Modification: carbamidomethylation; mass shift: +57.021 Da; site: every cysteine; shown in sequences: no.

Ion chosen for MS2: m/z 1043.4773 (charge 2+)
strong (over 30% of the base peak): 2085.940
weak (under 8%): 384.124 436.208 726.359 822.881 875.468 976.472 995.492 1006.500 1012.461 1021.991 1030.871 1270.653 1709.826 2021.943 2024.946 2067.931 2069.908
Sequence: NM(+15.99)DPLNDNVTSLLNASSDK plus a sodium ion in place of a proton (+21.982 Da), site not determined
Reliability: tentative, 40%
Not ruled out: other, tentative, 60%
Peak labels: 436.208 -> y4 | 1709.826 -> y16 | 2085.940 -> parent

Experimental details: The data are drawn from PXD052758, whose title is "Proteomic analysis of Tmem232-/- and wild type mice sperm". Derived from Mus musculus. Experimental condition: material: sperm from caudal epididymis; time: 8 weeks old; multiplexed genotypes: Tmem232 knockout and wild type. The protease used was trypsin. MS instrument: timsTOF Pro. The software merged each recognised isotope cluster into one peak at charge 1.